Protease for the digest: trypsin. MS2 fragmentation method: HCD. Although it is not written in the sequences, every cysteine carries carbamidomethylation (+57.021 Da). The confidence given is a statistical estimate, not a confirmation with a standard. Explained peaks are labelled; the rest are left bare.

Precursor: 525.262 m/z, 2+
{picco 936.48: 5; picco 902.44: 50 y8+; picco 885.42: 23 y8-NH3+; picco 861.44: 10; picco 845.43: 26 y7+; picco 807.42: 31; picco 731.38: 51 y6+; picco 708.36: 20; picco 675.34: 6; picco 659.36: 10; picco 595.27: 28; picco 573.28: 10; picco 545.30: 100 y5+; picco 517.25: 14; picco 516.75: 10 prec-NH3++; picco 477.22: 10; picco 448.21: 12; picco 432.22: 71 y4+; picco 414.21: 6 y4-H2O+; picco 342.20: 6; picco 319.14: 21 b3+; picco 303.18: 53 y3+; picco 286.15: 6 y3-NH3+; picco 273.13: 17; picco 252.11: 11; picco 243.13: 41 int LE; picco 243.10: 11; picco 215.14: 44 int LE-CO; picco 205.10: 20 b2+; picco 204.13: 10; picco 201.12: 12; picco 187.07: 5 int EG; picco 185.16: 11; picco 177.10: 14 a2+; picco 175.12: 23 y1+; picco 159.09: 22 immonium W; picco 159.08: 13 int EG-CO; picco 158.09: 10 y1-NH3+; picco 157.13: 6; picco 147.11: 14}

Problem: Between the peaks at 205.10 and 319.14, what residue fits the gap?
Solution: The step is 114.04; asparagine (N) has residue mass 114.04 and matches it.

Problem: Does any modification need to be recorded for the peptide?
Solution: Modifications to report: none.

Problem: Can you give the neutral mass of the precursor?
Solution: First m/z − 1.00728, then × 2: 1048.509 Da.

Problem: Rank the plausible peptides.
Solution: FGNWLEGAR, probability 99%

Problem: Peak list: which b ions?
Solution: b2 and b3.

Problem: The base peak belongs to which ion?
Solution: Identity of m/z 545.30: y5+ - the last 5 residues (LEGAR), charge 1+.

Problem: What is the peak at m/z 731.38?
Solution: m/z 731.38 is labelled y6+, which refers to the last 6 residues (WLEGAR), charge 1+.